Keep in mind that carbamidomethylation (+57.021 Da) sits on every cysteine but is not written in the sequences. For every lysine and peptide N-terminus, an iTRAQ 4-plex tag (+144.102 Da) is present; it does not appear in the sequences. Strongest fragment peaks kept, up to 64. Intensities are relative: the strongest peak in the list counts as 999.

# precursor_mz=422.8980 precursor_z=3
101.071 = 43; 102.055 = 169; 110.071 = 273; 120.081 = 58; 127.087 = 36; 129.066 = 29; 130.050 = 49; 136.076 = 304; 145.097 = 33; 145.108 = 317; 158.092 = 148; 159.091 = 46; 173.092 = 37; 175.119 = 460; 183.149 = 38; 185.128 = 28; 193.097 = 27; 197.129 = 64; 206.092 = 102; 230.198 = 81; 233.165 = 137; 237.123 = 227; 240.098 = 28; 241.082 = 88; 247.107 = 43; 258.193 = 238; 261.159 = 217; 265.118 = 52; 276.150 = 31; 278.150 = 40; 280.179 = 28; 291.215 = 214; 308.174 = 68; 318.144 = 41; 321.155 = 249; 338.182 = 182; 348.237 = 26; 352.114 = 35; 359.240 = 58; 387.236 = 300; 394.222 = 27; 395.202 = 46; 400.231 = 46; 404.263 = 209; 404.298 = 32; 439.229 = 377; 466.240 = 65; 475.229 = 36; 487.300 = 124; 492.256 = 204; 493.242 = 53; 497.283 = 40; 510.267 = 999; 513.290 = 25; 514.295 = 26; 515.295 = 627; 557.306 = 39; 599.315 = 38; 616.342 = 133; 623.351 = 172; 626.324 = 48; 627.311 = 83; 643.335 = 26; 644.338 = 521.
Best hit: LEQEIATYR
Estimated confidence: 0.99
Competing matches: none
PTMs: only the fixed ones; Backbone bonds with an ion: 8 of 8; Neutral mass: 1265.672 Da
Marked peaks:
y4: 510.27
b3: 515.30
b4: 644.34
y1: 175.12
y3: 439.23
cleaved tag: 145.11
imm(Y): 136.08
b2: 387.24
y2-NH3: 321.16
b1: 258.19
internal TY-CO: 237.12
y4-H2O: 492.26
y2: 338.18
y5: 623.35
imm(E): 102.06
y1-NH3: 158.09
a4: 616.34
a3: 487.30
b4-NH3: 627.31
a1: 230.20
a2: 359.24
y4-NH3: 493.24
internal TY: 265.12
b4-H2O: 626.32
internal TY-H2O: 247.11
imm(Q): 101.07
b3-H2O: 497.28
internal AT: 173.09
internal AT-CO: 145.10
internal IA: 185.13

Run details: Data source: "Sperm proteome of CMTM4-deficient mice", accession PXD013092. This one is from Mus musculus. Peptides were generated by digestion with trypsin. These spectra were measured on Q Exactive.